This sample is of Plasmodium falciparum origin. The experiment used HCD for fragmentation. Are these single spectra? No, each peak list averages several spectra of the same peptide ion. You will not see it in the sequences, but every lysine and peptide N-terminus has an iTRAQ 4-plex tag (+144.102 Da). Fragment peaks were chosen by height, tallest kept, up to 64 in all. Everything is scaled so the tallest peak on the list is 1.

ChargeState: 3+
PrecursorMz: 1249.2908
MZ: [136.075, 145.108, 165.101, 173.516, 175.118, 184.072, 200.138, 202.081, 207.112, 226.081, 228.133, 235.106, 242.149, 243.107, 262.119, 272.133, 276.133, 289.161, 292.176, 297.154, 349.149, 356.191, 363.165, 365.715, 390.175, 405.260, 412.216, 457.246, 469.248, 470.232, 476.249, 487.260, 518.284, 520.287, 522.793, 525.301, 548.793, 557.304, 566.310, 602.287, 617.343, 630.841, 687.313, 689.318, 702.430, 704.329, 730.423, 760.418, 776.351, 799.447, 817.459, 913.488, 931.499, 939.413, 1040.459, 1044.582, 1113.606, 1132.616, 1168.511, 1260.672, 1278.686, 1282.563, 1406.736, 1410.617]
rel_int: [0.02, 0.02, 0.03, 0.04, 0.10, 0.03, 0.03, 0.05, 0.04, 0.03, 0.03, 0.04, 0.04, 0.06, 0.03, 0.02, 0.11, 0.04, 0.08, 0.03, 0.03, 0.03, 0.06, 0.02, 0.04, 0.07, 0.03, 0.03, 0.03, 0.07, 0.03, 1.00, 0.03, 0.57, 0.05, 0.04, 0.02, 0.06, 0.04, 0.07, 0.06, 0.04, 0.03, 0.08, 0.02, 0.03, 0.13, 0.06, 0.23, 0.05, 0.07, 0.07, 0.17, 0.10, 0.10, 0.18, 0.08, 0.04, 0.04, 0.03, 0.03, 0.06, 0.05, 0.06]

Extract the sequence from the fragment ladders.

For the precursor at m/z 1249.2908 in charge state 3+, the neutral mass is 3744.851 Da.

y series from the C-terminal end, starting value H2O + H+ (19.018):
y1 175.118: +156.100 = R
y2 289.161: +114.043 = N
y4 487.260: +198.099 = a gap that may be P + T (this step gives no order)
y5 602.287: +115.027 = D
y6 689.318: +87.031 = S
y7 776.351: +87.033 = S
y8 939.413: +163.062 = Y
y9 1040.459: +101.046 = T
y10 1168.511: +128.052 = Q
y11 1282.563: +114.052 = N
y12 1410.617: +128.054 = Q
Whole peptide (MH+) minus the last y ion: 2335.24 = unidentified residues

The b series is read from the N-terminus and starts from a proton (1.007):
b1 292.176: +291.169 = F with the terminal +144.10
b2 405.260: +113.084 = L/I
b3 520.287: +115.027 = D
b4 617.343: +97.056 = P
b5 730.423: +113.080 = L/I
b6 817.459: +87.036 = S
b7 931.499: +114.040 = N
b8 1044.582: +113.083 = L/I
b10 1278.686: +234.104 = a gap that may be A + Y, or F + S, or H + P (this step gives no order)
b11 1406.736: +128.050 = Q

Between the cleavages of b 1406.736 and y 1410.617, by the precursor mass: 929.51 = unidentified residues

That gives FLDPLSNL(234.104 Da)Q(929.51 Da)QNQTYSSD(198.099 Da)NR; these steps do not settle the rest. Read L as L or I.

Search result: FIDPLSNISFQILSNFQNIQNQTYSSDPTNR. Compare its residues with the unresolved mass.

- SF: calculated 234.100, observed 234.104
- ILSNFQNI: calculated 929.497, observed 929.51
- PT: calculated 198.100, observed 198.099
Peptide mass: 3744.851 Da (calculated).

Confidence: almost certain
Labelled peaks: 136.075 -> imm(Y), 145.108 -> cleaved tag, 175.118 -> y1, 184.072 -> int. SN-H2O, 200.138 -> int. NI-CO, 202.081 -> int. SN, 207.112 -> int. SF-CO, 228.133 -> int. NI, 235.106 -> int. SF, 242.149 -> int. QI, 243.107 -> int. QN, 262.119 -> int. NF, 272.133 -> y2-NH3, 276.133 -> int. FQ, 289.161 -> y2, 292.176 -> b1, 349.149 -> int. SNF, 356.191 -> int. QNI, 363.165 -> int. SFQ, 390.175 -> int. NFQ, 405.260 -> b2, 412.216 -> int. PLSN, 469.248 -> y4-H2O, 470.232 -> y4-NH3, 476.249 -> int. ISFQ, 487.260 -> y4, 520.287 -> b3, 525.301 -> int. PLSNI, 602.287 -> y5, 617.343 -> b4, 689.318 -> y6, 702.430 -> a5, 730.423 -> b5, 776.351 -> y7, 799.447 -> b6-H2O, 817.459 -> b6, 913.488 -> b7-H2O, 931.499 -> b7, 939.413 -> y8, 1040.459 -> y9, 1044.582 -> b8, 1113.606 -> b9-H2O, 1168.511 -> y10, 1260.672 -> b10-H2O, 1278.686 -> b10, 1282.563 -> y11, 1406.736 -> b11, 1410.617 -> y12